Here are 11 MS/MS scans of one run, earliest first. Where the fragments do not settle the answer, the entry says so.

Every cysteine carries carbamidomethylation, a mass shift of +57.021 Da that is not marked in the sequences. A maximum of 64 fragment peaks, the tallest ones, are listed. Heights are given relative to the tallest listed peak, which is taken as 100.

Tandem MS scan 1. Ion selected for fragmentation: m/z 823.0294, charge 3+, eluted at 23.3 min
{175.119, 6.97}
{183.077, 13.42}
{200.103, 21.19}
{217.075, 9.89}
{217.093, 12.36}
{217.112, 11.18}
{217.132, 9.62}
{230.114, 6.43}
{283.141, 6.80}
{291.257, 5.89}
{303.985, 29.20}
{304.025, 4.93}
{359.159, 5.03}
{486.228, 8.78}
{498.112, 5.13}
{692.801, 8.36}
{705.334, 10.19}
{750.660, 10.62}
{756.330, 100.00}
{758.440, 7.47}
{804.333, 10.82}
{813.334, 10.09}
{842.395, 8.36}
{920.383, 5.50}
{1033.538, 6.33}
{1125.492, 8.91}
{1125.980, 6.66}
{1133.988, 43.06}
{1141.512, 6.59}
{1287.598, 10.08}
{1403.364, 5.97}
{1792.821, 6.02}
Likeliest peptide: AQPGQQQQQQEEDEHGECLAR at M+1
Confidence in the match: very likely, 90%
Next best: -
Modifications: only the fixed ones; Residues whose order the peaks leave open: A1-Q2, P3-E14, G16-A20
Peaks accounted for:
m/z 756.330: y19(3+)
m/z 1133.988: y19(2+)
m/z 200.103: b2
m/z 183.077: b2-NH3
m/z 705.334: y6
m/z 842.395: y7
m/z 175.119: y1
m/z 283.141: QPG internal
m/z 920.383: y15-NH3(2+)

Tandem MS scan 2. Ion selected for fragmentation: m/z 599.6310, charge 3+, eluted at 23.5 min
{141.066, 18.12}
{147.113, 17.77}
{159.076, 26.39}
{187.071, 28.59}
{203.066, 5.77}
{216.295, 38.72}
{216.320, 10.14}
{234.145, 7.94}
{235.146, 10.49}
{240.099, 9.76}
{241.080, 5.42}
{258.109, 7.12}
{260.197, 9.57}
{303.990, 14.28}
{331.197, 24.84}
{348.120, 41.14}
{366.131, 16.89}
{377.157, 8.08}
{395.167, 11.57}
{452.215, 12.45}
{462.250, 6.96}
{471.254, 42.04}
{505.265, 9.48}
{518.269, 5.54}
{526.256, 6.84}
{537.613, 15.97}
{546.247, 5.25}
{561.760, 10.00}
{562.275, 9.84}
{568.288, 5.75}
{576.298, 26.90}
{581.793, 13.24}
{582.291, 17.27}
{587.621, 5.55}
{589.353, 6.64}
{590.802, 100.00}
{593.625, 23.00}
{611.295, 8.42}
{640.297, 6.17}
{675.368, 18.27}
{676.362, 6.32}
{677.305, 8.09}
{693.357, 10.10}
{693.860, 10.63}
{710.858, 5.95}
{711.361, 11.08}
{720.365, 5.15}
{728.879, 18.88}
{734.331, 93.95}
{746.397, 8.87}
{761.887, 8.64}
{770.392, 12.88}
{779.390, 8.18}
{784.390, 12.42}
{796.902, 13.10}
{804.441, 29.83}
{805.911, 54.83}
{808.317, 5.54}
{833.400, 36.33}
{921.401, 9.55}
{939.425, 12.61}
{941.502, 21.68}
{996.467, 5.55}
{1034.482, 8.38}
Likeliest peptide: GEAT[Dehydrated]AERPGEAAVASSPSK
Confidence in the match: very likely, 90%
Next best: -
Modifications: dehydration on T4; Residues whose order the peaks leave open: G1-E2, E6-A11
Peaks accounted for:
m/z 805.911: y17(2+)
m/z 833.400: b9-H2O
m/z 187.071: b2
m/z 576.298: y6
m/z 159.076: a2
m/z 331.197: y3
m/z 593.625: precursor-H2O(3+)
m/z 728.879: y15(2+)
m/z 675.368: y7
m/z 147.113: y1
m/z 537.613: y17(3+)
m/z 796.902: y17-H2O(2+)
m/z 770.392: y16(2+)
m/z 693.860: y14(2+) iso1
m/z 693.357: y14(2+)
m/z 561.760: b12(2+)
m/z 240.099: b3-H2O
m/z 505.265: y5
m/z 746.397: y8
m/z 761.887: y16-NH3(2+)
m/z 611.295: b13(2+)
m/z 234.145: y2
m/z 258.109: b3
m/z 720.365: y15-NH3(2+)

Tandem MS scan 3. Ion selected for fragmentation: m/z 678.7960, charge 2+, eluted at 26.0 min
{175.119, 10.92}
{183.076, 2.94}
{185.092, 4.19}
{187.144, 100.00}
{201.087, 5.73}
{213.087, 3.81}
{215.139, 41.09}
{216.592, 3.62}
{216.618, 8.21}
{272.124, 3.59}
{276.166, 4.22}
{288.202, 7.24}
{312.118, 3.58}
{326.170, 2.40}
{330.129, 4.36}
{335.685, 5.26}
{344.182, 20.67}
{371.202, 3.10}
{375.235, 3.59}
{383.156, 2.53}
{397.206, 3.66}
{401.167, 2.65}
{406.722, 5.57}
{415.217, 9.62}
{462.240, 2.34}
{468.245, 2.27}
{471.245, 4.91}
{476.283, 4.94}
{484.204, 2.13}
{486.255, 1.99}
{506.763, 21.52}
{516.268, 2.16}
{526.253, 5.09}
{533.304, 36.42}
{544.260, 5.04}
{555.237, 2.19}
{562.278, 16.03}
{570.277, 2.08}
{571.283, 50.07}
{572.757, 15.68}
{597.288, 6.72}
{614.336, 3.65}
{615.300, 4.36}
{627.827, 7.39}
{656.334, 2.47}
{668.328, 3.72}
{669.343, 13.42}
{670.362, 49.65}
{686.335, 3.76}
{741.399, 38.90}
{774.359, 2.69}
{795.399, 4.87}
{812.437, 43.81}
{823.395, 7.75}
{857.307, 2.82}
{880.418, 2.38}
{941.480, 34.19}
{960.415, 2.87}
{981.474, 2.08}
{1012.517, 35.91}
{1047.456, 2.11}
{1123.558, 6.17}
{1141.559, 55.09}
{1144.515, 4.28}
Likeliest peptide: PDPSGECNPDLR
Confidence in the match: very likely, 85%
Next best: anything else (long shot, 15%)
Modifications: only the fixed ones; Residues whose order the peaks leave open: P1-D2, G5-E6, P9-D10
Peaks accounted for:
m/z 572.757: y10(2+)
m/z 175.119: y1
m/z 288.202: y2
m/z 597.288: y5-NH3
m/z 1144.515: y10
m/z 185.092: a2
m/z 213.087: b2
m/z 614.336: y5
m/z 960.415: y8
m/z 857.307: b8
m/z 774.359: y6
m/z 1047.456: y9

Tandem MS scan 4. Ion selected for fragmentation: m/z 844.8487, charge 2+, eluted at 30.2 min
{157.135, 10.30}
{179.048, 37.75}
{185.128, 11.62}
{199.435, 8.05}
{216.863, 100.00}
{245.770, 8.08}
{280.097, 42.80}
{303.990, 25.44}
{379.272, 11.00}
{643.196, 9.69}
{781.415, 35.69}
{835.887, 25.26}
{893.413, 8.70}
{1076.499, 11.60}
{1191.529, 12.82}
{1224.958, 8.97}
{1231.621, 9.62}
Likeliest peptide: LAEQAERYDDM[Oxidation]ATC
Confidence in the match: very likely, 90%
Next best: -
Modifications: oxidation on M11; Residues whose order the peaks leave open: L1-A2, E3-D9, M11-A12
Peaks accounted for:
m/z 280.097: y2
m/z 179.048: y1
m/z 1191.529: b10
m/z 185.128: b2
m/z 1076.499: b9
m/z 157.135: a2

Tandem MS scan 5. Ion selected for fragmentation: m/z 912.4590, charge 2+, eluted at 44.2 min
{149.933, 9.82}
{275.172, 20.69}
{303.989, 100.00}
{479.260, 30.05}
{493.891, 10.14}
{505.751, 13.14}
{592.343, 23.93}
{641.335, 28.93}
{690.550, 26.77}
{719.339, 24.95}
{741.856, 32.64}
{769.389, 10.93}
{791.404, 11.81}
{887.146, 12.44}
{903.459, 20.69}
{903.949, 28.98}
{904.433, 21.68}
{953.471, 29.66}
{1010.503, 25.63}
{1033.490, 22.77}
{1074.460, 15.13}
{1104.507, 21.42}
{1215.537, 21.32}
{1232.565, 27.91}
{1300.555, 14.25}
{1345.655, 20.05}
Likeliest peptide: EIVHLQAGQCGN[Deamidated]QIGAK
Confidence in the match: toss-up, 40%
Next best: EIVHLQAGQ[Deamidated]CGNQIGAK (long shot, 15%); EIVHIQAGQ[Deamidated]CGNQIGAK (long shot, 15%); EIVHLQAGQCGNQ[Deamidated]IGAK (long shot, 15%)
Peaks accounted for (best match):
m/z 741.856: y14(2+)
m/z 479.260: b4
m/z 903.949: precursor-NH3(2+)
m/z 1232.565: y12
m/z 592.343: b5
m/z 1104.507: y11
m/z 1215.537: y12-NH3
m/z 275.172: y3
m/z 1345.655: y13

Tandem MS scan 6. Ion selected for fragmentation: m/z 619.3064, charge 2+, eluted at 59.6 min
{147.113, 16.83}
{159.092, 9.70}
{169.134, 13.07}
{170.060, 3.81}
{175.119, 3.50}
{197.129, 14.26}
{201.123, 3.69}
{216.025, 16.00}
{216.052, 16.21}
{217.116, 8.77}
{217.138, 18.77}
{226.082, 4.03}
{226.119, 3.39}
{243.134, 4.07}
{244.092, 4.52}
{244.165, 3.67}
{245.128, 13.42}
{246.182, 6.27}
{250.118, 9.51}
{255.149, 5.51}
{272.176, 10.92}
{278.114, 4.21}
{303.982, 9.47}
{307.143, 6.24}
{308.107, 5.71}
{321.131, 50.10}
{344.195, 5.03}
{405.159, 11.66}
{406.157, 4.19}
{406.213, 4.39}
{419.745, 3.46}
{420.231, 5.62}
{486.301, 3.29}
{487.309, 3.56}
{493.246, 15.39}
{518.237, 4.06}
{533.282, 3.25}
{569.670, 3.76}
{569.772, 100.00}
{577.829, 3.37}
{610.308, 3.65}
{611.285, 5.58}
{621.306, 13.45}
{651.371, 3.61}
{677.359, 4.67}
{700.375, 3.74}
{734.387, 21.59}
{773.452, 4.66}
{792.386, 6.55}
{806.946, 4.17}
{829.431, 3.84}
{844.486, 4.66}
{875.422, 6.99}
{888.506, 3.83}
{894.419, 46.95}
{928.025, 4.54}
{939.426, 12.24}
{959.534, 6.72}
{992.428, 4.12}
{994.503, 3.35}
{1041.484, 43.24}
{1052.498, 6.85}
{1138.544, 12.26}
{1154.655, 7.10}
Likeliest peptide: VPFCLQSCVK
Confidence in the match: near certain, 99%
Next best: -
Modifications: only the fixed ones; Residues whose order the peaks leave open: none
Peaks accounted for:
m/z 569.772: y9(2+)
m/z 894.419: y7
m/z 1041.484: y8
m/z 734.387: y6
m/z 147.113: y1
m/z 493.246: y4
m/z 197.129: b2
m/z 621.306: y5
m/z 245.128: PF internal
m/z 169.134: a2
m/z 1138.544: y9
m/z 405.159: PFC internal
m/z 246.182: y2
m/z 308.107: FC internal
m/z 344.195: b3
m/z 406.213: y3
m/z 992.428: b8
m/z 610.308: precursor-H2O(2+)

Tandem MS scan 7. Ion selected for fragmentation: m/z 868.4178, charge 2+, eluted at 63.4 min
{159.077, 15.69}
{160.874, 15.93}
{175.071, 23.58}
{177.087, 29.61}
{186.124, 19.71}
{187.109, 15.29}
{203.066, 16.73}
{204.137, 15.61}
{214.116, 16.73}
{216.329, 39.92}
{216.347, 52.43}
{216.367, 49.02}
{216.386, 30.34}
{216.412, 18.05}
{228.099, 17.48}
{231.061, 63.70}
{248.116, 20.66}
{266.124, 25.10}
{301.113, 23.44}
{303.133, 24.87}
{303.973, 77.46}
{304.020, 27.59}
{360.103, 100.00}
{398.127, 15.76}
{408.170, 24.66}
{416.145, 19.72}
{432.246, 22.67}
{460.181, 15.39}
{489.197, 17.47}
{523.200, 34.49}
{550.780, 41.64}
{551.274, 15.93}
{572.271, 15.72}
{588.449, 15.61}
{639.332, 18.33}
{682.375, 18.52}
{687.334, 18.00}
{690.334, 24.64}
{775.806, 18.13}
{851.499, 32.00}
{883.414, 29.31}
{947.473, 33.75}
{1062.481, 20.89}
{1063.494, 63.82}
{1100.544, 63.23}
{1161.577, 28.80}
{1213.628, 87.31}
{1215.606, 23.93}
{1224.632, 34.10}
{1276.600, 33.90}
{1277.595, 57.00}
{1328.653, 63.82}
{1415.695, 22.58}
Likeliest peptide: GAHPGPGLLDNAIDSGSSA
Confidence in the match: very likely, 90%
Next best: -
Modifications: none; Residues whose order the peaks leave open: G1-H3, P4-A12, G16-S17, S18-A19
Peaks accounted for:
m/z 1213.628: b13
m/z 1328.653: b14
m/z 1100.544: b12
m/z 550.780: b12(2+)
m/z 523.200: y6
m/z 177.087: y2
m/z 266.124: b3
m/z 303.133: y4-H2O
m/z 408.170: y5
m/z 301.113: DNA internal
m/z 1415.695: b15
m/z 248.116: b3-H2O
m/z 159.077: y2-H2O

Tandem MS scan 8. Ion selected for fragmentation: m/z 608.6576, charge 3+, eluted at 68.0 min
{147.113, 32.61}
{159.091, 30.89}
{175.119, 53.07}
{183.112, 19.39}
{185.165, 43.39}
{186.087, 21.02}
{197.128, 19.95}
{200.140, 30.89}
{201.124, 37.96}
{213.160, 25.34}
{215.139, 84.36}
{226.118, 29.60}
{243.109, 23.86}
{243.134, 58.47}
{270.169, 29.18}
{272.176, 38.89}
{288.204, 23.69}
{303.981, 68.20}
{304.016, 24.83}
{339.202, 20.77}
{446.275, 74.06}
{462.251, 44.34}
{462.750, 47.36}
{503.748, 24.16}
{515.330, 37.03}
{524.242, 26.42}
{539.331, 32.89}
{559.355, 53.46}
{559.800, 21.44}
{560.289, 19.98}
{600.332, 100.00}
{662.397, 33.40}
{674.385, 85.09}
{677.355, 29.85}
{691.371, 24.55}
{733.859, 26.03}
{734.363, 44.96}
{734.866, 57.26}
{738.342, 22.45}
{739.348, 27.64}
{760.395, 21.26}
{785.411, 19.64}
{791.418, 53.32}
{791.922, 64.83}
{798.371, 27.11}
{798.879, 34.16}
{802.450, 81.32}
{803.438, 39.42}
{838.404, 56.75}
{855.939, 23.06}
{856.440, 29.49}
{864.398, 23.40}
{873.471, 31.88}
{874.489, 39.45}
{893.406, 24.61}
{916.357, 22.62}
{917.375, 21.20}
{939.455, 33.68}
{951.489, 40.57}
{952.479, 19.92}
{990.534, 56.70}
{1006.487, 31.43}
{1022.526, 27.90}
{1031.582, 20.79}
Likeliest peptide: LEVERD[Dehydrated]NLAQDLGTLR
Confidence in the match: likely, 70%
Next best: LEVE[Dehydrated]RDNLAQDLGTLR (long shot, 15%); anything else (long shot, 15%)
Same sequence; the site is what is uncertain.
Peaks accounted for (best match):
m/z 674.385: y6
m/z 215.139: a2
m/z 802.450: y7
m/z 446.275: y4
m/z 791.922: y14(2+) iso1
m/z 243.134: b2
m/z 838.404: b7
m/z 559.355: y5
m/z 791.418: y14(2+)
m/z 175.119: y1
m/z 951.489: b8
m/z 873.471: y8
m/z 677.355: y12(2+)
m/z 856.440: y8-NH3
m/z 1022.526: b9
m/z 288.204: y2
m/z 855.939: y15(2+)
m/z 785.411: y7-NH3

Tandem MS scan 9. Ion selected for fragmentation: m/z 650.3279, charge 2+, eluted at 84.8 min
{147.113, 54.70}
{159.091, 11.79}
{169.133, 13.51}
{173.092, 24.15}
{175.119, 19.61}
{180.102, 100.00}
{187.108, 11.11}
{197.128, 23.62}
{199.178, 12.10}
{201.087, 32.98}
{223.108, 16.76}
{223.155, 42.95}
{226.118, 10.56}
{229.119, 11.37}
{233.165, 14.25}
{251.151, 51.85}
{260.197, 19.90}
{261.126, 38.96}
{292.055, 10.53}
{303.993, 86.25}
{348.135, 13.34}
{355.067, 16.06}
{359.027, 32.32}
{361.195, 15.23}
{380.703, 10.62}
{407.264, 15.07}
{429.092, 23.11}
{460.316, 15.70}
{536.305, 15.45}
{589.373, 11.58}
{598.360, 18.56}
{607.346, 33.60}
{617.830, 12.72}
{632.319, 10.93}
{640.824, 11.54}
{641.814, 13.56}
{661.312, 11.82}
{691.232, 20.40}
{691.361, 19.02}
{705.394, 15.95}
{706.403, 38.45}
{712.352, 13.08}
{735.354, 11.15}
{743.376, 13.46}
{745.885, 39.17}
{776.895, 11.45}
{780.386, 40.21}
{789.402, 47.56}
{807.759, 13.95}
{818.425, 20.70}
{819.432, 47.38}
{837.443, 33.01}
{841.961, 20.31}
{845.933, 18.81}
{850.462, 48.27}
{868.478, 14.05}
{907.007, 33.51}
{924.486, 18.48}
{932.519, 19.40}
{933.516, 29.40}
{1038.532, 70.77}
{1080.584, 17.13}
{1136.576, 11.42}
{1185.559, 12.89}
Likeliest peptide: LM[Oxidation]NSMVAEFLK at M+1
Confidence in the match: near certain, 99%
Next best: -
Modifications: oxidation on M2; Residues whose order the peaks leave open: none
Peaks accounted for:
m/z 1038.532: y9
m/z 147.113: y1
m/z 819.432: y7-H2O
m/z 261.126: b2
m/z 706.403: y6
m/z 607.346: y5
m/z 837.443: y7
m/z 197.128: b2-CH4SO
m/z 260.197: y2
m/z 924.486: y8
m/z 536.305: y4
m/z 407.264: y3
m/z 1185.559: y10
m/z 617.830: precursor-CH4SO(2+)
m/z 640.824: precursor-H2O(2+)

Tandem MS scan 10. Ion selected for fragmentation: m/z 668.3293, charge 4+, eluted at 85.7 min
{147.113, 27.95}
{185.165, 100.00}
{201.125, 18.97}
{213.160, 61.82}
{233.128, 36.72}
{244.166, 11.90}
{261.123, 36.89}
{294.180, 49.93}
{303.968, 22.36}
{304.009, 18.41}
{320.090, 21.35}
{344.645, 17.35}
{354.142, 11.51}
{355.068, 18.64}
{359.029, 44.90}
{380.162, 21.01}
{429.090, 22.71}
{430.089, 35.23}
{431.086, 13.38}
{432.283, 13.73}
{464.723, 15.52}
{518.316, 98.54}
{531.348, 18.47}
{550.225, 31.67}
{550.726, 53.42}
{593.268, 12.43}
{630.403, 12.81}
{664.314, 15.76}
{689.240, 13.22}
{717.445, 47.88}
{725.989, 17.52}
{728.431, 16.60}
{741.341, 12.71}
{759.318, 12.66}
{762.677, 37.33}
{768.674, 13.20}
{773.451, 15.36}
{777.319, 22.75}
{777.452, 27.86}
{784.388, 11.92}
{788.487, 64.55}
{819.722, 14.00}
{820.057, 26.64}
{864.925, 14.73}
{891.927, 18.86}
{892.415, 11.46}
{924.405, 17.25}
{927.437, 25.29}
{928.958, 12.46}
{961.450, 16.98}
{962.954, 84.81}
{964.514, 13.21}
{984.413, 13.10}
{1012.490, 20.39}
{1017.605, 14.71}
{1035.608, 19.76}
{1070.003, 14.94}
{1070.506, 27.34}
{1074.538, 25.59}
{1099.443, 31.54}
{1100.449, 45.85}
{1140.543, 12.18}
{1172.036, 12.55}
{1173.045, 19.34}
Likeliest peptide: IVIGM[Oxidation]DVAASEFYRDGKYDLDFK at M+2
Confidence in the match: very likely, 90%
Next best: -
Modifications: oxidation on M5; Residues whose order the peaks leave open: I1-V2, S10-D21
Peaks accounted for:
m/z 185.165: a2
m/z 962.954: y16(2+)
m/z 213.160: b2
m/z 294.180: y2
m/z 762.677: y19(3+)
m/z 147.113: y1
m/z 1070.506: y18(2+) iso1
m/z 927.437: y15(2+)
m/z 320.090: GM[Oxidation]D internal
m/z 1012.490: y17(2+)
m/z 891.927: y14(2+)
m/z 1070.003: y18(2+)
m/z 1172.036: y20(2+)

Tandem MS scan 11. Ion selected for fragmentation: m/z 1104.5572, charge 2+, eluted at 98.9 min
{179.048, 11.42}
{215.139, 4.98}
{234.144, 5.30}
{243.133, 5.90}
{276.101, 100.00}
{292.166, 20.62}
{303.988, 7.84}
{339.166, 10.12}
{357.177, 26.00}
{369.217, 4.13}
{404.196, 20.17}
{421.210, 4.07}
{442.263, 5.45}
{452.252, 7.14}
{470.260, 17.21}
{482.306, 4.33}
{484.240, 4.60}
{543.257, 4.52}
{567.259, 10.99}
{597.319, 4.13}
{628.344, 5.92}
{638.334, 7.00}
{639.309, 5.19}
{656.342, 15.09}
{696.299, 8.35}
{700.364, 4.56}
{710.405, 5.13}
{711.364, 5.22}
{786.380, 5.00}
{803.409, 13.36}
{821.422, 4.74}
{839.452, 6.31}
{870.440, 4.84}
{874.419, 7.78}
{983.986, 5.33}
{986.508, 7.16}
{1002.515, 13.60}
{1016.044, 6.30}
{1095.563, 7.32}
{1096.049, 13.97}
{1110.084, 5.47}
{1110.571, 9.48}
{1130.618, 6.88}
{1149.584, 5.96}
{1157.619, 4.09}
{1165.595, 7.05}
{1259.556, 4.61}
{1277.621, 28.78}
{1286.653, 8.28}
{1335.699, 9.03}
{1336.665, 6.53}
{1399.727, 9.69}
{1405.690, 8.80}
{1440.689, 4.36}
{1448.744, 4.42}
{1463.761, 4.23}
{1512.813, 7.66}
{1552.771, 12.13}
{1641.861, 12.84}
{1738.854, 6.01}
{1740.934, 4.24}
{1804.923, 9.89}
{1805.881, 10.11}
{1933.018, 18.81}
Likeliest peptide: EINLWFKPEELIEYKPC
Confidence in the match: near certain, 99%
Next best: -
Modifications: only the fixed ones; Residues whose order the peaks leave open: E1-I2, P8-E10
Peaks accounted for:
m/z 276.101: y2
m/z 1277.621: y10
m/z 357.177: b3
m/z 292.166: YK internal
m/z 404.196: y3
m/z 1933.018: b15
m/z 470.260: b4
m/z 656.342: b5
m/z 1096.049: precursor-NH3(2+)
m/z 803.409: b6
m/z 1641.861: b13
m/z 1552.771: y12
m/z 179.048: y1
m/z 567.259: y4
m/z 339.166: b3-H2O
m/z 1804.923: b14
m/z 1399.727: b11
m/z 1405.690: y11
m/z 696.299: y5
m/z 1286.653: b10
m/z 1512.813: b12
m/z 1095.563: precursor-H2O(2+)
m/z 452.252: b4-H2O
m/z 638.334: b5-H2O
m/z 1738.854: y13
m/z 628.344: a5
m/z 243.133: b2
m/z 442.263: a4
m/z 639.309: y10(2+)
m/z 786.380: b6-NH3
m/z 215.139: a2
m/z 821.422: b13(2+)
m/z 484.240: KPEE internal
m/z 700.364: b11(2+)
m/z 421.210: EYK internal

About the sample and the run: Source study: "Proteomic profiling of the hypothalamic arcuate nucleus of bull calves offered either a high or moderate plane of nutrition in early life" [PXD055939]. Sample: Bos taurus. The study asks how a high versus moderate plane of nutrition from 2 to 12 weeks of age affects the proteome of the hypothalamic arcuate nucleus in dairy bull calves, in the context of earlier reproductive development. Arcuate nucleus tissue was collected at 12 weeks of age from calves in both diet groups and analysed by label-free proteomics, alongside miRNA and mRNA sequencing. Recorded for this sample: material: hypothalamic arcuate nucleus. The protease used was trypsin. MS instrument: Q Exactive HF | fragmentation: HCD.